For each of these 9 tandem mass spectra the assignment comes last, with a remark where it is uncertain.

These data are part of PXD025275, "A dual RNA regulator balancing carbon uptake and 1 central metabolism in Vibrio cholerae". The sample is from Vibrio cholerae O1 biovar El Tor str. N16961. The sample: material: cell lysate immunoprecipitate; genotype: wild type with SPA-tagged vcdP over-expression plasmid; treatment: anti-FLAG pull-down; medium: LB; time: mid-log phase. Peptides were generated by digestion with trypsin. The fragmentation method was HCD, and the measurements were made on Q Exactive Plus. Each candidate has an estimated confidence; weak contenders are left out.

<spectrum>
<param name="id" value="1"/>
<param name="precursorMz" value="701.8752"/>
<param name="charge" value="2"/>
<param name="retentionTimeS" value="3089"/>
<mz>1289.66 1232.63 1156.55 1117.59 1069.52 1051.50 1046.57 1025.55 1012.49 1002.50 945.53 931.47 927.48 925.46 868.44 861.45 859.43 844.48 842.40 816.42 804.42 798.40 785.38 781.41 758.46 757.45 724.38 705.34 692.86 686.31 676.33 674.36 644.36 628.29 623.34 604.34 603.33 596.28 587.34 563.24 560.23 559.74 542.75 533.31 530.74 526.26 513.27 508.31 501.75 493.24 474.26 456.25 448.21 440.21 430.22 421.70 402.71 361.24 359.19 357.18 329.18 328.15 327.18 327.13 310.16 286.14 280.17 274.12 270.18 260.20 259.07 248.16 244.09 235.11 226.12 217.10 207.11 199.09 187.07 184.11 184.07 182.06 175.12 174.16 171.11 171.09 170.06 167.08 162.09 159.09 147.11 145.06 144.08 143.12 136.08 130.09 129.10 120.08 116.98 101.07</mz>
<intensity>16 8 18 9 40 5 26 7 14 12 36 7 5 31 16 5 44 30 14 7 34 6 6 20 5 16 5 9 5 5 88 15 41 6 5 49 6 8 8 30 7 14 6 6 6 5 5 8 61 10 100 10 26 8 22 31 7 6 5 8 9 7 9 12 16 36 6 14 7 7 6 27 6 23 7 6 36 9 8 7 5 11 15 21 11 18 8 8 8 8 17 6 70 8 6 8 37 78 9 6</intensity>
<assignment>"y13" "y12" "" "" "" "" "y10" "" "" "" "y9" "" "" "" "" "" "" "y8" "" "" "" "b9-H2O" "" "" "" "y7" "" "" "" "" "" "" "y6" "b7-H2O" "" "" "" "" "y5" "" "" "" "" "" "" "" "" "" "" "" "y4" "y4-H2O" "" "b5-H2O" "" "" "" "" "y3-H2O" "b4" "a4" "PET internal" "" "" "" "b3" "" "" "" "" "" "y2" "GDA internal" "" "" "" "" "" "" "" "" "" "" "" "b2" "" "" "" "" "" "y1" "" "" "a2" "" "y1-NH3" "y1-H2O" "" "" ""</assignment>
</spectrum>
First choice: IGDATTSIGLPETK (0.99)
Theoretical neutral mass: 1401.7351 Da | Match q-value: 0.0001 | Source protein: Fatty acid oxidation complex subunit alpha (fadB, Q9KNI1) | Residues: 128-141 | Order not fixed by the main ion series: P11-E12

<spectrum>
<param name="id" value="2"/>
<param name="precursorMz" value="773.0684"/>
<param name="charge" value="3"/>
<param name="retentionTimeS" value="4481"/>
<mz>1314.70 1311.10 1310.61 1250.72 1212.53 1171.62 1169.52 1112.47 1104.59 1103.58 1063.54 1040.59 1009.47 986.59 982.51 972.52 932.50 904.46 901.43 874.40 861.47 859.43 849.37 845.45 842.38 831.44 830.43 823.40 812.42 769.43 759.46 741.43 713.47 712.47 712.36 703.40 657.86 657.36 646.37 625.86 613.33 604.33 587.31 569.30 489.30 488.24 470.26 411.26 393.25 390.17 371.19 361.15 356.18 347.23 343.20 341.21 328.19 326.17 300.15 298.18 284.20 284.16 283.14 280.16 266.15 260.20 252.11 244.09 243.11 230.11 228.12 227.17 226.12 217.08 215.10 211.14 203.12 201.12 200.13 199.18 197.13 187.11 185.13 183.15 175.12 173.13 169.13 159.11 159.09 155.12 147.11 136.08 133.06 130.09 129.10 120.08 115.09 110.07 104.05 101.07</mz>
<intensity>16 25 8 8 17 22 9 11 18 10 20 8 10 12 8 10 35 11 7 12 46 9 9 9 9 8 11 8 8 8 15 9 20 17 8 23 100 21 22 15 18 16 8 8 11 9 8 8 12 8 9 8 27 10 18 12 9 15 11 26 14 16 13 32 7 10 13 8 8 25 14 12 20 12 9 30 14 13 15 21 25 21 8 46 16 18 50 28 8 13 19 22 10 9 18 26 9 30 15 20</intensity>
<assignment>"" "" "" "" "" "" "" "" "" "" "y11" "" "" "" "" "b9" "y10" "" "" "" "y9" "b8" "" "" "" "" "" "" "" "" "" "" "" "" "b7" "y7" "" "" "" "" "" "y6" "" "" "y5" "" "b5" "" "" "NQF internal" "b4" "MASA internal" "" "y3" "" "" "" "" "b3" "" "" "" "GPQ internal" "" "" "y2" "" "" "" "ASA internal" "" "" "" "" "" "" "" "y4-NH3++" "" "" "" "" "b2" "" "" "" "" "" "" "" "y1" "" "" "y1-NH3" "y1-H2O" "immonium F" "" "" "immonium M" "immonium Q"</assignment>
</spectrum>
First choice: LADAVNQFLGPQMASAVDAASIK (0.99)
Theoretical neutral mass: 2316.1784 Da | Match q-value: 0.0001 | Source protein: Flagellar P-ring protein (flgI, Q9KQ14) | Residues: 197-219 | Order not fixed by the main ion series: L1-A2, N6-Q7, G10-Q12, S15-A16

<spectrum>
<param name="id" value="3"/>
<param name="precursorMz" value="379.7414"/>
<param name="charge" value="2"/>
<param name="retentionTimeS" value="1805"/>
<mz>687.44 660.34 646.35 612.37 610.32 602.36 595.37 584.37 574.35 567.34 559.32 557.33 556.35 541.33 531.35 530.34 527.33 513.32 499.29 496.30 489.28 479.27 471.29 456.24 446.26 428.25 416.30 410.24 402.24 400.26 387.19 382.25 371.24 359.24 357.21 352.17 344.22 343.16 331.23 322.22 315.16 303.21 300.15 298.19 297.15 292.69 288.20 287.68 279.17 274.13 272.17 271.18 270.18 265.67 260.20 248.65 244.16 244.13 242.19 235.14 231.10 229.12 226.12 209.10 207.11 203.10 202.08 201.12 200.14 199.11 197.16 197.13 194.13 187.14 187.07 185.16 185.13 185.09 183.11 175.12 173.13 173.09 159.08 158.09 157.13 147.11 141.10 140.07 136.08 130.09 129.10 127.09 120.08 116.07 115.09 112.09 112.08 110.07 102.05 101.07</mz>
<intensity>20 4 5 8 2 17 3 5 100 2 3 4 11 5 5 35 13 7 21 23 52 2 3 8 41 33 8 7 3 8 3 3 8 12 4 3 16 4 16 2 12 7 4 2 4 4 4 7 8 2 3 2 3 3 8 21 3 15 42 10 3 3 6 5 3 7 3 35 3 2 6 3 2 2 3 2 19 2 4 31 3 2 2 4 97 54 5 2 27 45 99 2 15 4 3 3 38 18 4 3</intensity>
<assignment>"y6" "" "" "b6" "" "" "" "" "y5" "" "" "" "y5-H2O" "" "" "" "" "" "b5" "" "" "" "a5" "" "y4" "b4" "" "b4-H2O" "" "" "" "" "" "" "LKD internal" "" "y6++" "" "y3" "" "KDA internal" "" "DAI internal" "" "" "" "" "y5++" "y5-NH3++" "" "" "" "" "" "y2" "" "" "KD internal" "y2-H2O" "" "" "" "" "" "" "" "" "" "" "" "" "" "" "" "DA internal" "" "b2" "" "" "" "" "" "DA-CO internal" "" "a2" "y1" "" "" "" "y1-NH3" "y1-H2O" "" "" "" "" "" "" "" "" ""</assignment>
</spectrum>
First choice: ALKDAIK (0.99)
Theoretical neutral mass: 757.4698 Da | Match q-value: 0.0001 | Source protein: DNA-binding protein HU-alpha (hupA, Q9KV83) | Residues: 84-90 | Order not fixed by the main ion series: none

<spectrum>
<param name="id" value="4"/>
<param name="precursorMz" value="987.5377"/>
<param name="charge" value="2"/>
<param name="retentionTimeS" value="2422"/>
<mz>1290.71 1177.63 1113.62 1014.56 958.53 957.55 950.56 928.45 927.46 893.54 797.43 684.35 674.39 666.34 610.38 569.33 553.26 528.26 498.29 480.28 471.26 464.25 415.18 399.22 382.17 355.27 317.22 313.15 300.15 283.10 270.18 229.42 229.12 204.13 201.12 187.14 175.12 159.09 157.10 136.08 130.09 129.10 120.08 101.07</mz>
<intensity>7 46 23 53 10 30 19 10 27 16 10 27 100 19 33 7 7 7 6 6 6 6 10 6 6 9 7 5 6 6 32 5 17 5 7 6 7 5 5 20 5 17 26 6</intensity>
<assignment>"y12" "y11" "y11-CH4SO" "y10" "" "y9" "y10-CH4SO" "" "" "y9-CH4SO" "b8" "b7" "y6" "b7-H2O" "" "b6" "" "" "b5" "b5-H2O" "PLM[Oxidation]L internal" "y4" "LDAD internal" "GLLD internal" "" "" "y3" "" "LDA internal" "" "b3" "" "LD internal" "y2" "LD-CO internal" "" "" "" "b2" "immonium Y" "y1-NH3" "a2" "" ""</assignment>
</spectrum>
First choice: VGLLDADIYGPSVPLM[Oxidation]LGK (0.50); else VGLLDADIYGPSVPIM[Oxidation]LGK (0.50)
These differ only by I and L, which have the same mass.

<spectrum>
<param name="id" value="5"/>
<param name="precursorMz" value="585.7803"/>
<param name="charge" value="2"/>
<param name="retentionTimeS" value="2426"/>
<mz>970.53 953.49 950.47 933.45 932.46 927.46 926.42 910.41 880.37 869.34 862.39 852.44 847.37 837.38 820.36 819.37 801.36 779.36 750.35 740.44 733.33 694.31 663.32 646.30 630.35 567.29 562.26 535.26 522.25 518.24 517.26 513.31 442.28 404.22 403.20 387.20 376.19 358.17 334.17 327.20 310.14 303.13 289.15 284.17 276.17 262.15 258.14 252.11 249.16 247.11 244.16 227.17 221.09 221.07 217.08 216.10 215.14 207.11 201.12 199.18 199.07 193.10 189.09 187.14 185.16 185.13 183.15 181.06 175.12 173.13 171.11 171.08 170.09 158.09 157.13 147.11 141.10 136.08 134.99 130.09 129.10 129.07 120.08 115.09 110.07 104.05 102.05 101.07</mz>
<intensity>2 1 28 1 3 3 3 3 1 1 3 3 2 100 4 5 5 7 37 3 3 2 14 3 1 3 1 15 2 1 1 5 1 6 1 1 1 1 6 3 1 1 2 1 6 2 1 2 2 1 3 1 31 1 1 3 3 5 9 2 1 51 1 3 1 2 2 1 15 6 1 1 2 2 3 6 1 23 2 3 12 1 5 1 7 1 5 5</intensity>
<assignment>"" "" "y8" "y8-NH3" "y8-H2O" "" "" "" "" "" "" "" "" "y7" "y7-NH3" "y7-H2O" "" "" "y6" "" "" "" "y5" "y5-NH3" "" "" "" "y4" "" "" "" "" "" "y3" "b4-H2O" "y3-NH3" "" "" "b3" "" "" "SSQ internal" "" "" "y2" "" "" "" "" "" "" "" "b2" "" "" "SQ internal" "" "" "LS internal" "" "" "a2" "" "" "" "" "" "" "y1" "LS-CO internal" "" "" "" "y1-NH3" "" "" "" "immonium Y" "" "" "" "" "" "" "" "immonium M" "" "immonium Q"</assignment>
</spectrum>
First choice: GYLSSQMQTR (0.99)
Theoretical neutral mass: 1169.5499 Da | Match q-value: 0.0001 | Source protein: Uncharacterized protein (VC_1158, Q9KSU8) | Residues: 54-63 | Order not fixed by the main ion series: G1-Y2

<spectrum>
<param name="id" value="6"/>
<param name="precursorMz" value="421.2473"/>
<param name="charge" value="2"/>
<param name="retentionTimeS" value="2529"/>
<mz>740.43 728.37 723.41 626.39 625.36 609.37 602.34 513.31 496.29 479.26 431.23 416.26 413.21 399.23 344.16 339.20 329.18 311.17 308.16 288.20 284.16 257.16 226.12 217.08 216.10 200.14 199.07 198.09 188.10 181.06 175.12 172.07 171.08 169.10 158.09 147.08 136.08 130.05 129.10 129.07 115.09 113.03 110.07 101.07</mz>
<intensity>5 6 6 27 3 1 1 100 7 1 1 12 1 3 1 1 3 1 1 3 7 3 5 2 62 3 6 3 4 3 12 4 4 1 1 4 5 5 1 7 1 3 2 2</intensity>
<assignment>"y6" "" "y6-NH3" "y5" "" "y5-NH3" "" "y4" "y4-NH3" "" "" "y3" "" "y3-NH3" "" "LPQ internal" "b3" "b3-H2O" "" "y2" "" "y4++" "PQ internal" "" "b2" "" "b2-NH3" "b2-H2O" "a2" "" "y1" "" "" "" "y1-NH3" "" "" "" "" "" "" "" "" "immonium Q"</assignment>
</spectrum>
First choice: TNLPQIR (0.99)
Theoretical neutral mass: 840.4818 Da | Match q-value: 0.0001 | Source protein: Succinylglutamate desuccinylase/Aspartoacylase catalytic domain-containing protein (VC_2282, Q9KPT0) | Residues: 162-168 | Order not fixed by the main ion series: none

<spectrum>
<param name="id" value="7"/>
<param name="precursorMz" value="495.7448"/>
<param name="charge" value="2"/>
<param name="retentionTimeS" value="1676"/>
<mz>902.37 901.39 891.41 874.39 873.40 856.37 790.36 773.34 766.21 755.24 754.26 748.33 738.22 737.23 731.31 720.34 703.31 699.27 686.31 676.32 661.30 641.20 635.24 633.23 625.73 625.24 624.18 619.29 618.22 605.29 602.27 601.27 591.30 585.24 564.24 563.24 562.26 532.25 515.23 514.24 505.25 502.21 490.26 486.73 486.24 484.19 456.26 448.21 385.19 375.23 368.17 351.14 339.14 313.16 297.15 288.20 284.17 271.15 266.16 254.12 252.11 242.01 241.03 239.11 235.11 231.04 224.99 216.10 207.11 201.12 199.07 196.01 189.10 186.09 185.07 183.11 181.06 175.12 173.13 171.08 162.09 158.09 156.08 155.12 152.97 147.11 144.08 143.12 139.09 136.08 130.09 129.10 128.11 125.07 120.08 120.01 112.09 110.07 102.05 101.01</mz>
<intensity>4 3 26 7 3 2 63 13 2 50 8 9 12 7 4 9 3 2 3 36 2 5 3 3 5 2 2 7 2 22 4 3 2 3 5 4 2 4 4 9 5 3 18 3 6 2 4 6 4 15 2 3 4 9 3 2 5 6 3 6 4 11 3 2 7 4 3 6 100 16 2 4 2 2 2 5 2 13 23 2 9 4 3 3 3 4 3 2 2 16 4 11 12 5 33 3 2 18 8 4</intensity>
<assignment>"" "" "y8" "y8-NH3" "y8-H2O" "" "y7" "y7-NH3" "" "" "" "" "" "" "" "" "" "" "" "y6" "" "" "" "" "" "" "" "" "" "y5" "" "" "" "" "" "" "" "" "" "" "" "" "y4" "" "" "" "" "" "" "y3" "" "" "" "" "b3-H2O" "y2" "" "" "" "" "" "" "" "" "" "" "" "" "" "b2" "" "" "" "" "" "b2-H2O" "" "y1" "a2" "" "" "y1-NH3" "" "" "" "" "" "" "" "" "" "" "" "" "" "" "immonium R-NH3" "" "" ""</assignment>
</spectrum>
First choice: VTNADDSLR (0.99)
Theoretical neutral mass: 989.4778 Da | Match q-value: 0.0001 | Source protein: Protein HflK (hflK, Q9KV09) | Residues: 167-175 | Order not fixed by the main ion series: none

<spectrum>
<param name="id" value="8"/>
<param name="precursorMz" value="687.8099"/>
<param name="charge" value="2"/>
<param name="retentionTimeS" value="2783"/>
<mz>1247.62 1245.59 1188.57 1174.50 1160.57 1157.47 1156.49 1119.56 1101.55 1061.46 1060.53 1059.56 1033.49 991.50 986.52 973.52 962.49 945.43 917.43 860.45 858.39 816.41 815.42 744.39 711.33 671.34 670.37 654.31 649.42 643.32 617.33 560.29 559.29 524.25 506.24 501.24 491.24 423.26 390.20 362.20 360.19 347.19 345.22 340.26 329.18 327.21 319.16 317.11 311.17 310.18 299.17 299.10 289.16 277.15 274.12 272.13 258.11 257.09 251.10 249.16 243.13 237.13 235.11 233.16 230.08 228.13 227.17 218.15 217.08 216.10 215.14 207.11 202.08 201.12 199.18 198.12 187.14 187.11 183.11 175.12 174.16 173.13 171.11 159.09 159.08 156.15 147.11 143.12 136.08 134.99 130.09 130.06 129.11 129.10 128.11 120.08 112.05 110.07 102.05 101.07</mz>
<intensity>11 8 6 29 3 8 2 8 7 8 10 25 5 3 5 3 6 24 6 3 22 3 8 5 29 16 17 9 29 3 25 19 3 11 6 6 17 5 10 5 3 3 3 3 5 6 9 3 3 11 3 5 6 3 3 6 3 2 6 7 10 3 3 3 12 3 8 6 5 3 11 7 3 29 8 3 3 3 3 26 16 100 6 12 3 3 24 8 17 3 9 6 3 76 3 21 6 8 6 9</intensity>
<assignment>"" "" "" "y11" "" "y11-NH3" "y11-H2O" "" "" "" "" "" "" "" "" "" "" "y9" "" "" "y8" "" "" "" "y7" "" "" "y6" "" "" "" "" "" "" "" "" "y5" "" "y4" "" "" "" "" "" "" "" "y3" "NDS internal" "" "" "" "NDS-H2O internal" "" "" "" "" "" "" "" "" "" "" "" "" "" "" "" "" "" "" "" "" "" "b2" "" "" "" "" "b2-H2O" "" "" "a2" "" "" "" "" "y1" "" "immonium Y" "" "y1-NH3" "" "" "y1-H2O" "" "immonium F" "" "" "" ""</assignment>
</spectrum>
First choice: SINDSFGYTAGDK (0.99)
Theoretical neutral mass: 1373.6099 Da | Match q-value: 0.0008 | Source protein: diguanylate cyclase (VC_0900, Q9KTK2) | Residues: 408-420 | Order not fixed by the main ion series: S1-I2, N3-D4, G11-D12

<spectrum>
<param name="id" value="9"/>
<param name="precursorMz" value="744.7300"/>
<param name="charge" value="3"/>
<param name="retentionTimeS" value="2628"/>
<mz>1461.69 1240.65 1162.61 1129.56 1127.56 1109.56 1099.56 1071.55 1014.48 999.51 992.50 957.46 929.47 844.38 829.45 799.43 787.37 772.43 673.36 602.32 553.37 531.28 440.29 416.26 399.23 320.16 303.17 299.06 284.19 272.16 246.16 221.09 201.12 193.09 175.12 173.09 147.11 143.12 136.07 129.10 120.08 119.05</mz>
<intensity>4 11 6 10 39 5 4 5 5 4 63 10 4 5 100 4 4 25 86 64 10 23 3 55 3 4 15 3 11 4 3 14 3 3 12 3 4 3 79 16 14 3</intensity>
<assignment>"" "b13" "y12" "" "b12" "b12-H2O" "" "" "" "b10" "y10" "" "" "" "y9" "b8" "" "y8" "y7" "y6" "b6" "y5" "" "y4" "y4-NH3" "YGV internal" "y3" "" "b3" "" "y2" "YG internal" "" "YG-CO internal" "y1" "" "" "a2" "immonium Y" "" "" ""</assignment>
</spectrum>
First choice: LGILGVDMEAAGIYGVAADLGAR (0.99)
Theoretical neutral mass: 2231.1620 Da | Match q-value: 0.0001 | Source protein: Purine nucleoside phosphorylase DeoD-type 2 (deoD2, Q9KNB2) | Residues: 174-196 | Order not fixed by the main ion series: L1-I3, L4-V6, D7-M8, E9-A10